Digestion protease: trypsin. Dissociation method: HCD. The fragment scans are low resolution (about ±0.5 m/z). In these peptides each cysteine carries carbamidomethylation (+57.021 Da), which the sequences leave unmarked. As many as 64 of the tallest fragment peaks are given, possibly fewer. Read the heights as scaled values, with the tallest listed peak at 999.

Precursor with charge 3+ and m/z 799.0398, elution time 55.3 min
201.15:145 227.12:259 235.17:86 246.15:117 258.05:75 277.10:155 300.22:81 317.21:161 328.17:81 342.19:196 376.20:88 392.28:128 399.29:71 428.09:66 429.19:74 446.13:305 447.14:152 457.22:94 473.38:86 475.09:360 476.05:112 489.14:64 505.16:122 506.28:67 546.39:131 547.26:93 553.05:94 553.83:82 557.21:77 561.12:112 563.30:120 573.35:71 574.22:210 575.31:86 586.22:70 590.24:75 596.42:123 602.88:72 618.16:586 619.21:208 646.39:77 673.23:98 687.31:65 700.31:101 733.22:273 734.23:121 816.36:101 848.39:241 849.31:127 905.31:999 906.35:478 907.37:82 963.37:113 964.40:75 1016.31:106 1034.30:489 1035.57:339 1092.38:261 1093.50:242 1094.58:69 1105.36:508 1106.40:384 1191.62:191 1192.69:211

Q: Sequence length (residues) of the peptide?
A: 22 amino acid residues.

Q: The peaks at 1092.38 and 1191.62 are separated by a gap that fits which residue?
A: Delta = 99.24; match: valine (V) (residue mass 99.07).

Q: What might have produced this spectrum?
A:
#1 ILDFEPTFEVVAEGDDGDEAAR (almost certain)

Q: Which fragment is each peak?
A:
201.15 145 ?
227.12 259 b2
235.17 86 ?
246.15 117 y2
258.05 75 ?
277.10 155 ?
300.22 81 ?
317.21 161 y3
328.17 81 ?
342.19 196 b3
376.20 88 ?
392.28 128 ?
399.29 71 ?
428.09 66 y4-H2O
429.19 74 y4-NH3
446.13 305 y4
447.14 152 ?
457.22 94 ?
473.38 86 ?
475.09 360 ?
476.05 112 ?
489.14 64 b4
505.16 122 ?
506.28 67 ?
546.39 131 ?
547.26 93 ?
553.05 94 y11++
553.83 82 ?
557.21 77 ?
561.12 112 y5
563.30 120 ?
573.35 71 ?
574.22 210 ?
575.31 86 ?
586.22 70 ?
590.24 75 a5
596.42 123 ?
602.88 72 y12++
618.16 586 y6 or b5
619.21 208 ?
646.39 77 ?
673.23 98 ?
687.31 65 a6
700.31 101 ?
733.22 273 y7
734.23 121 y7 iso1
816.36 101 b7
848.39 241 y8
849.31 127 y8 iso1
905.31 999 y9
906.35 478 y9 iso1
907.37 82 ?
963.37 113 b8
964.40 75 b8 iso1
1016.31 106 y10-H2O
1034.30 489 y10
1035.57 339 ?
1092.38 261 b9
1093.50 242 ?
1094.58 69 ?
1105.36 508 y11
1106.40 384 y11 iso1
1191.62 191 b10
1192.69 211 ?

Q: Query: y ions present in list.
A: y2, y3, y4, y5, y7, y8, y9, y10, y11 and y12.

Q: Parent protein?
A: Transcriptional regulatory protein DegU (degU, P13800), residues 22 to 43.

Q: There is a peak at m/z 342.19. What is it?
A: The peak at m/z 342.19 is assigned to b3, which represents the first 3 residues (ILD), charge 1+.

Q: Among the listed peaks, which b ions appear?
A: b2, b3, b4, b7, b8, b9 and b10.